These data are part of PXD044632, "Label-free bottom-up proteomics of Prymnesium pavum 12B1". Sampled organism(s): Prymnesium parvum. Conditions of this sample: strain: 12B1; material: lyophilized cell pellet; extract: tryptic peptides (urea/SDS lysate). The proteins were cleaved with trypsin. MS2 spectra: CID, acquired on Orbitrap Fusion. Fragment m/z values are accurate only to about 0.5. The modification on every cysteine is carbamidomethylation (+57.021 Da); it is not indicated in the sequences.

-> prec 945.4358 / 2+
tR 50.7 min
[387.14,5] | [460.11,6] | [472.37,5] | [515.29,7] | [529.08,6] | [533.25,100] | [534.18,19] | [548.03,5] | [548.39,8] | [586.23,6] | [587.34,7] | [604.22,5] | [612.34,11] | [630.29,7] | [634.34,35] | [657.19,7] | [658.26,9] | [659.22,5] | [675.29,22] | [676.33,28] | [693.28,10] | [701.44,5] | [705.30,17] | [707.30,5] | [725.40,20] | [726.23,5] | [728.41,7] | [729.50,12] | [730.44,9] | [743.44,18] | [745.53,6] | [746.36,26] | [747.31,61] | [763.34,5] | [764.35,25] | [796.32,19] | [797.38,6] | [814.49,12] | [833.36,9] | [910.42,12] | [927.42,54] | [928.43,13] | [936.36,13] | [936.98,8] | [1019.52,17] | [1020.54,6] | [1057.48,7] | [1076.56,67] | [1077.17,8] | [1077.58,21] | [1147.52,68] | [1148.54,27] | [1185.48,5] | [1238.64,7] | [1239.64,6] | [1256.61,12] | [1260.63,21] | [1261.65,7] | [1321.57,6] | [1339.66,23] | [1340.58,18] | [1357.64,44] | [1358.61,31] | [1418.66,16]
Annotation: y5 = 533.25 | y12 = 1147.52 | y11 = 1076.56 | b15 = 1357.64 | y6 = 634.34 | b15 iso1 = 1358.61 | y12 iso1 = 1148.54 | b15-H2O = 1339.66 | y13 = 1260.63 | b8-H2O = 725.40 | y5 iso1 = 534.18 | b9-H2O = 796.32 | b8 = 743.44 | y10 = 1019.52 | y7 = 705.30 | y15 = 1418.66 | precursor-H2O++ = 936.36 | b11-H2O = 910.42 | b14 = 1256.61 | b9 = 814.49 | b7-H2O = 612.34 | y8 = 833.36 | b12 = 1057.48 | y13 iso1 = 1261.65 | y5-H2O = 515.29 | b7 = 630.29 | b14-H2O = 1238.64 | y10 iso1 = 1020.54 | b13 = 1185.48 | b8-H2O iso1 = 726.23 | b5 = 472.37
Possible peptides:
1. GIADDGTIAGGEQATPSSDK [confident, 99%]
Precursor error: -4.2 ppm; Backbone bonds with an ion: 9 of 19; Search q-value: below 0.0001; Source protein: G protein-coupled receptor kinase (AB1Y20_007147, A0AB34IWA1); Precursor neutral mass: 1888.857 Da; Order not fixed by the main ion series: G1-D5, G6-T7, G11-E12, P16-K20